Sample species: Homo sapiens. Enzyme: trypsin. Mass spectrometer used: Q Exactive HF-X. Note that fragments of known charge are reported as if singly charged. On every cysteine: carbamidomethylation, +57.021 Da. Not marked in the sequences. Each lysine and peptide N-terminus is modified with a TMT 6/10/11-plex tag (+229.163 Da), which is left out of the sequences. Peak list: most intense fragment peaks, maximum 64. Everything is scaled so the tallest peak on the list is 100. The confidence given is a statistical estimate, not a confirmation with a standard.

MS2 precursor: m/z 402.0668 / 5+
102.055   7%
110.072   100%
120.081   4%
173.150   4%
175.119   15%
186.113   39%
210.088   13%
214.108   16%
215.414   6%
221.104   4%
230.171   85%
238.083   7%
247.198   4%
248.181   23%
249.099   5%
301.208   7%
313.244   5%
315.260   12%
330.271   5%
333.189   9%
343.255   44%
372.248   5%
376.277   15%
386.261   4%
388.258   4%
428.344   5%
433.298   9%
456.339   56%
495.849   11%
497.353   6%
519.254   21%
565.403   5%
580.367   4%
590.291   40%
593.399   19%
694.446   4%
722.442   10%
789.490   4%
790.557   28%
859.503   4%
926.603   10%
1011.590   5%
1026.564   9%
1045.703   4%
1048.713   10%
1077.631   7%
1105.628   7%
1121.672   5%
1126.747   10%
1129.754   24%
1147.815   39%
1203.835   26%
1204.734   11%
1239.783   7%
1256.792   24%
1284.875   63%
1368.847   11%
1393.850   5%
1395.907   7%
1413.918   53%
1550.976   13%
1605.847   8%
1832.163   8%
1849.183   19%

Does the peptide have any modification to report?
Nope.

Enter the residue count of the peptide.
Number of residues: 9.

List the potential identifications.
LLHEHKGKK (confidence 0.99)

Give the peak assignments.
102.055,immonium E
110.072,immonium H
230.171,intact tag
315.260,a1
343.255,b1
376.277,y1
428.344,a2
456.339,b2
565.403,a3
593.399,b3
694.446,a4
722.442,b4
790.557,y3
859.503,b5
1147.815,y4
1284.875,y5
1395.907,y6-H2O
1413.918,y6
1550.976,y7

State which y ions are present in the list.
y1, y3, y4, y5, y6 and y7.

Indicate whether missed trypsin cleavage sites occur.
Total missed: 2 (after K6 and K8).

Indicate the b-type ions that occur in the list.
b1, b2, b3, b4 and b5.

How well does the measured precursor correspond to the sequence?
The expected m/z is 402.0667, making the error +0.2 ppm.